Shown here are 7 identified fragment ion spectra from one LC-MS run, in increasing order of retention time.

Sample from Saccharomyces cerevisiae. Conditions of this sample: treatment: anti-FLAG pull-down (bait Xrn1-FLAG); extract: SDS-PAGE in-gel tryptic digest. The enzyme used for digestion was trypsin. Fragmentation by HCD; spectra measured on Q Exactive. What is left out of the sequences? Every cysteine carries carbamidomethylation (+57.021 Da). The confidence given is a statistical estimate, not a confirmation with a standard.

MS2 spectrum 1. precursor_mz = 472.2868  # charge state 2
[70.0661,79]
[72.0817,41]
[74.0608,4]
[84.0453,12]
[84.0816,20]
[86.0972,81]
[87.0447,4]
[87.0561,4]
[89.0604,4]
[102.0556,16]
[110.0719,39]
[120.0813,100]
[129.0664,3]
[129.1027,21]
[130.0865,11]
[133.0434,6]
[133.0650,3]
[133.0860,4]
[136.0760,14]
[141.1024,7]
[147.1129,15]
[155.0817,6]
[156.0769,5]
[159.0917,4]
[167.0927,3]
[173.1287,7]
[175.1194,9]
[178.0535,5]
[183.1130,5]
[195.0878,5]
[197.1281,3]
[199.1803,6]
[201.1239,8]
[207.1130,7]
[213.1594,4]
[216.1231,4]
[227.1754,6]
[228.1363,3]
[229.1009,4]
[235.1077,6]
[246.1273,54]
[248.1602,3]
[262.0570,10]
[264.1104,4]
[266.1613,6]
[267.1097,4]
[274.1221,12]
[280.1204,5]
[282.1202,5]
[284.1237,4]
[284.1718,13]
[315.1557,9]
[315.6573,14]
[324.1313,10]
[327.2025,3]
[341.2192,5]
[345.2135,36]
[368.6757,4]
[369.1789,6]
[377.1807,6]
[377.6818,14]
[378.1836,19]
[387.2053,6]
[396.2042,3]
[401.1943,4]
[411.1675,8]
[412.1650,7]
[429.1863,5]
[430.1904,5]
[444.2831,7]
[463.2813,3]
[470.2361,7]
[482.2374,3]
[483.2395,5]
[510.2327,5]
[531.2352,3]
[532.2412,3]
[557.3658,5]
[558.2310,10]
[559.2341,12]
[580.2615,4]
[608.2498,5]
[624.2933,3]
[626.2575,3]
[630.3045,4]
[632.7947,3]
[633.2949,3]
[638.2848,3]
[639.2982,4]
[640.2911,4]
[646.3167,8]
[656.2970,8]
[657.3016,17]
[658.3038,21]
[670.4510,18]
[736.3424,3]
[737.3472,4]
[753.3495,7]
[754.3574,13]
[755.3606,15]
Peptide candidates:
* CIIIVPTK 0.99
Elemental formula: C43H78N10O11S
Calculated mass: 942.5572 Da
Error: +1.9 ppm
Bonds covered: 6 of 7
Protein match: ATP-dependent RNA helicase DBP6 (DBP6, P53734)
Taxon: Saccharomyces cerevisiae
Order not shown by the fragments: C1-I2
Fragment annotation: 70.07: Imm-P, 72.08: Imm-V, 74.06: Imm-T, 84.08: Imm-K-17, 86.10: Imm-L/I, 129.10: y1-18, 130.09: y1-17, 133.04: a1, 147.11: y1, 246.13: a2, 248.16: y2, 274.12: b2, 327.20: y3-18, 345.21: y3, 387.21: b3, 444.28: y4, 463.28: parent-18^2+, 557.37: y5, 670.45: y6

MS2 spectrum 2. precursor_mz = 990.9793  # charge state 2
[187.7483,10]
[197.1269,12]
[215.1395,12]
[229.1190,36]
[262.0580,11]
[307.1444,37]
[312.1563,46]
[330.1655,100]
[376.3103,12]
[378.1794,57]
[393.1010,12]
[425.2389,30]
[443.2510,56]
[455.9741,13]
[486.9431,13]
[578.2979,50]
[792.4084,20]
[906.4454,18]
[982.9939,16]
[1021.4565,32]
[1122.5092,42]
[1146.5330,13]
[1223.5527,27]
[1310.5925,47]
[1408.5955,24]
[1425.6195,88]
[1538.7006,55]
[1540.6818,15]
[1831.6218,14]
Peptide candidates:
* IDTLLDSTTDDNVSIACK 0.99
Elemental formula: C81H137N21O34S
Calculated mass: 1979.9358 Da
Error: +4.2 ppm
Bonds covered: 12 of 17
Protein match: Superkiller protein 3 (SKI3, P17883)
Taxon: Saccharomyces cerevisiae
Order not shown by the fragments: I1-D2, D11-V13, S14-I15, C17-K18
Fragment annotation: 197.13: internal-TL-18, 215.14: internal-TL, 229.12: b2, 307.14: y2, 312.16: b3-18, 330.17: b3, 378.18: y3, 425.24: b4-18, 443.25: b4, 578.30: y5, 906.45: y8, 1021.46: y9, 1122.51: y10, 1223.55: y11, 1310.59: y12, 1408.60: y13-17, 1425.62: y13, 1538.70: y14

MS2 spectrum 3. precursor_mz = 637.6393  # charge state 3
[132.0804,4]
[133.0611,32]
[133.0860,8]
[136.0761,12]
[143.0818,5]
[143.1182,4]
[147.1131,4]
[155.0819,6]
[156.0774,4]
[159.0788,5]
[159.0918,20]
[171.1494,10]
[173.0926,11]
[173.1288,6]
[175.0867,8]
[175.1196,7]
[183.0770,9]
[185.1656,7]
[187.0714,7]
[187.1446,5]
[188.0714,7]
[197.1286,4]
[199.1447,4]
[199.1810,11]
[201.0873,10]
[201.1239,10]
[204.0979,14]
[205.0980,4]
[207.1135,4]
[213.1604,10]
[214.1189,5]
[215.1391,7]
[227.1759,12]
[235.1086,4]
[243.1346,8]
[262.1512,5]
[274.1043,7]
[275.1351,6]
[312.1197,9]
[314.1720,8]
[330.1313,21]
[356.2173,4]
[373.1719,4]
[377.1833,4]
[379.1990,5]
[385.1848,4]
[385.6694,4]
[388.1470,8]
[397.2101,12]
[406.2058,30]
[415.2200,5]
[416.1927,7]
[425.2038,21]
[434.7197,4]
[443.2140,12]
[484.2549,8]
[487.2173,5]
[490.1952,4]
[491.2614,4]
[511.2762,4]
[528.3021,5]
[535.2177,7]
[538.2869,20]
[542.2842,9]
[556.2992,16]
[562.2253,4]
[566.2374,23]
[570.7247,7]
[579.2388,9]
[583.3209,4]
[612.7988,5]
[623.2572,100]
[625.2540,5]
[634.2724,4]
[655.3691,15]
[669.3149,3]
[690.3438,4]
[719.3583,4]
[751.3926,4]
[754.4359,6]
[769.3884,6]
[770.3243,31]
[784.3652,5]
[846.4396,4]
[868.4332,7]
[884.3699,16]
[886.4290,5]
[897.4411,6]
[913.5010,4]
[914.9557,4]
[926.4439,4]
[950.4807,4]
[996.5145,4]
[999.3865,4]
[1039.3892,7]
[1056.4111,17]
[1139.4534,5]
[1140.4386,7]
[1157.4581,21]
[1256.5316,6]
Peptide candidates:
* EAEILVVTGDNFGCGSSR 0.99
Elemental formula: C79H127N23O30S
Calculated mass: 1909.8840 Da
Error: +6.3 ppm
Bonds covered: 15 of 17
Protein match: 3-isopropylmalate dehydratase (LEU1, P07264)
Taxon: Saccharomyces cerevisiae
Order not shown by the fragments: E1-A2, G15-S16
Fragment annotation: 171.15: internal-VV-28, 173.09: a2, 173.13: internal-VT-28, 175.12: y1, 183.08: b2-18, 185.17: internal-LV-28, 199.14: internal-VV, 199.18: internal-IL-28, 201.09: b2, 201.12: internal-VT, 205.10: internal-FG, 213.16: internal-LV, 215.14: internal-EI-28, 227.18: internal-IL, 243.13: internal-EI, 262.15: y2, 274.10: internal-TGD, 312.12: b3-18, 314.17: internal-AEI, 330.13: b3, 356.22: internal-EIL, 373.17: internal-VTGD, 385.67: y7^2+, 388.15: internal-TGDN, 406.21: y4, 415.22: a4, 425.20: b4-18, 443.21: b4, 528.30: a5, 538.29: b5-18, 556.30: b5, 566.24: y5, 570.72: y11-17^2+, 579.24: y11^2+, 623.26: y6, 655.37: b6, 754.44: b7, 770.32: y7, 884.37: y8, 999.39: y9, 1039.39: y10-17, 1056.41: y10, 1139.45: y11-18, 1140.44: y11-17, 1157.46: y11, 1256.53: y12

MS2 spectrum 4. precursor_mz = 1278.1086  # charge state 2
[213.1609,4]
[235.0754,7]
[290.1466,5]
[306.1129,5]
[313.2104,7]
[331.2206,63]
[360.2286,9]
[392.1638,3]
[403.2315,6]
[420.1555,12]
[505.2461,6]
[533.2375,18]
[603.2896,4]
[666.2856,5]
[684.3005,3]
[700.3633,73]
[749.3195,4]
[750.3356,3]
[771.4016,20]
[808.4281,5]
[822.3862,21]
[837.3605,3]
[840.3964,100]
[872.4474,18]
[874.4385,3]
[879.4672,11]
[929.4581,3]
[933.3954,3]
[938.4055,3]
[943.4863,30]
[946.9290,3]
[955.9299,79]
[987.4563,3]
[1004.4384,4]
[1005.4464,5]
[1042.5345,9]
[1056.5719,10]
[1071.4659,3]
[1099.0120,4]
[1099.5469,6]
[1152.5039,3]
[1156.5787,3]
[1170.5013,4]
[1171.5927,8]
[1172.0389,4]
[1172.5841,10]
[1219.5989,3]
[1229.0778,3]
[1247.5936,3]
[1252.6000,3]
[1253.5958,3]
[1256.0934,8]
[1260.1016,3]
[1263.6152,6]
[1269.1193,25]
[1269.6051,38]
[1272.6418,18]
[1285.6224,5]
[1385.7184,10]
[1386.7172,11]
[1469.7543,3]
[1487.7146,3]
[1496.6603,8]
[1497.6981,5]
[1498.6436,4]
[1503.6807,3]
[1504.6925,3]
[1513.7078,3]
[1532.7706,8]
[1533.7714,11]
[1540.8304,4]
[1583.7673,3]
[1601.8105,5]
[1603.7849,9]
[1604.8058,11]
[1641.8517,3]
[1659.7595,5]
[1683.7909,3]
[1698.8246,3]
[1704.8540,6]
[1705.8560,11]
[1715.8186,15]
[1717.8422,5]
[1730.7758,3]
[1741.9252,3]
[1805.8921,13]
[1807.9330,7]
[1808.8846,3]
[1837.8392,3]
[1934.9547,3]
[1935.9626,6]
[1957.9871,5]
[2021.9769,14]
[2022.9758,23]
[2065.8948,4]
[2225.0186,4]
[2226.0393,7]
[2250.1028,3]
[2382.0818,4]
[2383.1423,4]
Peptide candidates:
* VIFLGDYAYGGETTIDGYSSDRR 0.99
Elemental formula: C113H167N29O39
Calculated mass: 2554.1976 Da
Error: +2.0 ppm
Bonds covered: 13 of 22
Protein match: 5'-3' exoribonuclease 1 (XRN1, P22147)
Taxon: Saccharomyces cerevisiae
Order not shown by the fragments: V1-I2, L4-D6, I15-D16, G17-S19, S20-D21
Fragment annotation: 213.16: b2, 313.21: y2-18, 331.22: y2, 360.23: b3, 603.29: y5-17, 808.43: b7, 822.39: y7-18, 840.40: y7, 879.47: b8, 938.41: y8-17, 946.93: y17-18^2+, 955.93: y17^2+, 1004.44: y18-18^2+, 1042.53: b9, 1099.55: b10, 1156.58: b11, 1172.04: y21^2+, 1252.60: y11-18, 1253.60: y11-17, 1269.12: parent-18^2+, 1269.61: parent-17^2+, 1285.62: b12, 1487.71: b14, 1496.66: y14-17, 1513.71: y14, 1659.76: y15-17, 1715.82: b16, 1730.78: y16-17, 2022.98: b19, 2065.89: y19-17, 2225.02: b21, 2226.04: b21 isotope

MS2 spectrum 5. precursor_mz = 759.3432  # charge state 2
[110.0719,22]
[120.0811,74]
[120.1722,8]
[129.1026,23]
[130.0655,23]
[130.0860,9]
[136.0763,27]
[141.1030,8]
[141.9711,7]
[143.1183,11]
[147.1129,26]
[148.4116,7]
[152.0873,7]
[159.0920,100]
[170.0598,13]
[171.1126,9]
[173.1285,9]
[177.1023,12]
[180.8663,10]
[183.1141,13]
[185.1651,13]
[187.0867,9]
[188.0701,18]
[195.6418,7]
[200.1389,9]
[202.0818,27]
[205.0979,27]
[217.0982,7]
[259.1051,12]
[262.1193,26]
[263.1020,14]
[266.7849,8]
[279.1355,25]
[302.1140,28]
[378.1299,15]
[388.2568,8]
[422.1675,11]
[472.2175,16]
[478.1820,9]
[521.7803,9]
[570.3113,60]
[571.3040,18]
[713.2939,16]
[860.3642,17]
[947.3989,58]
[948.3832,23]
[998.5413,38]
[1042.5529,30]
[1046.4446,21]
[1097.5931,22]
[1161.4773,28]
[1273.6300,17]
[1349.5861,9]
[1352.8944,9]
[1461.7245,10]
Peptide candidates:
* GLWDVSFCQYDK 0.99
Elemental formula: C69H96N16O21S
Calculated mass: 1516.6657 Da
Error: +4.1 ppm
Bonds covered: 7 of 11
Protein match: U3 small nucleolar RNA-associated protein 13 (UTP13, Q05946)
Taxon: Saccharomyces cerevisiae
Order not shown by the fragments: G1-L2, C8-D11
Fragment annotation: 120.08: Imm-F, 129.10: y1-18, 130.09: y1-17, 136.08: Imm-Y, 143.12: a2, 147.11: y1, 159.09: Imm-W, 171.11: b2, 422.17: y6-17^2+, 472.22: b4, 713.29: y5, 860.36: y6, 947.40: y7, 1046.44: y8, 1161.48: y9

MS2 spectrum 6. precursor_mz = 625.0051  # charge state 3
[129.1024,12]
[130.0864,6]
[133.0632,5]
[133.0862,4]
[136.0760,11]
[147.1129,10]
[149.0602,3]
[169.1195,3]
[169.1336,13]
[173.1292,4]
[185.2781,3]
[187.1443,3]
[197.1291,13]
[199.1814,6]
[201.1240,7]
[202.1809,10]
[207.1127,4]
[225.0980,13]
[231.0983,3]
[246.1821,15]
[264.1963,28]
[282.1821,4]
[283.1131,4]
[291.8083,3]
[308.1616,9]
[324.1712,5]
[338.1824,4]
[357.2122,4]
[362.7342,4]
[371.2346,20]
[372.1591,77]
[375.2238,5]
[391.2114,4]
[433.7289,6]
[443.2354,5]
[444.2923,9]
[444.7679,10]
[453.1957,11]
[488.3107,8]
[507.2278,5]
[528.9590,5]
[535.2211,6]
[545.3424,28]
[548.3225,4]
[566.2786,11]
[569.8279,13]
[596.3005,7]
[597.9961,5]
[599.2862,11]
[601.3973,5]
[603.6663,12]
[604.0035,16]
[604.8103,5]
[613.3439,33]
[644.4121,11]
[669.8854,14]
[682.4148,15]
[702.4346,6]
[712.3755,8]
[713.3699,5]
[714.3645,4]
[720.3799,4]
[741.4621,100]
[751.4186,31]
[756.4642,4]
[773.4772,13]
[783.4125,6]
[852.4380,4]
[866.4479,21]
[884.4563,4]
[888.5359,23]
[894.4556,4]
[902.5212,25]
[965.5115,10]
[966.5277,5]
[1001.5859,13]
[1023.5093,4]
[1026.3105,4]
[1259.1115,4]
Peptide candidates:
* [-17.0265]-QLM[+15.9949]YLSHVEATILEVK 0.90
Elemental formula: C85H137N19O26S
Calculated mass: 1871.9703 Da
Error: +12.4 ppm
Bonds covered: 13 of 15
Protein match: Eukaryotic translation initiation factor 5B (FUN12, P39730)
Taxon: Saccharomyces cerevisiae
Order not shown by the fragments: Q1-M3
Fragment annotation: 129.10: y1-18, 130.09: y1-17, 136.08: Imm-Y, 147.11: y1, 197.13: a2, 207.11: b2-18, 246.18: y2, 308.16: b3-64, 338.18: internal-LSH, 357.21: y3-18, 372.16: b3, 375.22: y3, 488.31: y4, 507.23: a4, 535.22: b4, 569.83: y10^2+, 601.40: y5, 603.67: parent-64^3+, 604.00: parent-64^3+ isotope, 613.34: y11^2+, 669.89: y12^2+, 702.43: y6, 751.42: y13^2+, 773.48: y7, 902.52: y8, 1001.59: y9
Likely also present: IGPMEAIATVFPVTGLVR [z=3] - 444.29: y4, 545.34: y5, 599.29: b6, 644.41: y6, 712.38: b7, 741.46: y7, 783.41: b8, 884.46: b9, 888.54: y8

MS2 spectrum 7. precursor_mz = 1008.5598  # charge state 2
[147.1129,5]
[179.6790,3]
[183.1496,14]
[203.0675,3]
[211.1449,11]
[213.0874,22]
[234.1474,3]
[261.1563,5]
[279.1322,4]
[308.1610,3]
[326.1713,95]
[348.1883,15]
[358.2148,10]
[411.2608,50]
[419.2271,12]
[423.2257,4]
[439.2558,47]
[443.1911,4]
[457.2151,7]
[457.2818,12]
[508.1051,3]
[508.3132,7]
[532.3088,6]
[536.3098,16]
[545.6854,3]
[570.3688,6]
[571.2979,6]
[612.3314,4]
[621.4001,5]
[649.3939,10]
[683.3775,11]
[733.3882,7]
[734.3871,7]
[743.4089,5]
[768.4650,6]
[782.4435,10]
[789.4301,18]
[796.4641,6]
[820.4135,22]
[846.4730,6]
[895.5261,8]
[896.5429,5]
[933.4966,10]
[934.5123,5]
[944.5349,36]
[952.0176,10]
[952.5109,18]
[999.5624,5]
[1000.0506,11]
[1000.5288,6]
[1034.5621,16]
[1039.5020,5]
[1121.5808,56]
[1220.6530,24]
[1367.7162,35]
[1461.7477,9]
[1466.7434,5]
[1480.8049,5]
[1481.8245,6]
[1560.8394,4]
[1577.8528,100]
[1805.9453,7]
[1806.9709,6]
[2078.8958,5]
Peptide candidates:
* IPDLPIFVSTLSNSLASNK 0.99
Elemental formula: C91H150N22O29
Calculated mass: 2015.0939 Da
Error: +5.5 ppm
Bonds covered: 17 of 18
Protein match: Nucleolar pre-ribosomal-associated protein 1 (URB1, P34241)
Taxon: Saccharomyces cerevisiae
Order not shown by the fragments: N13-S14
Fragment annotation: 147.11: y1, 183.15: a2, 211.14: b2, 213.09: internal-PD, 261.16: y2, 308.16: b3-18, 326.17: b3, 348.19: y3, 358.21: internal-PIF, 411.26: a4, 419.23: y4, 423.23: internal-PDLP, 439.26: b4, 457.28: internal-PIFV, 508.31: a5, 532.31: y5, 536.31: b5, 621.40: a6, 649.39: b6, 683.38: internal-PDLPIF, 733.39: y7, 768.47: a7, 789.43: y15^2+, 796.46: b7, 820.41: y8, 895.53: b8, 933.50: y9, 952.02: y18^2+, 952.51: y18^2+ isotope, 999.56: parent-18^2+, 1000.05: parent-17^2+, 1034.56: y10, 1121.58: y11, 1220.65: y12, 1367.72: y13, 1480.80: y14, 1560.84: y15-17, 1577.85: y15, 1805.95: y17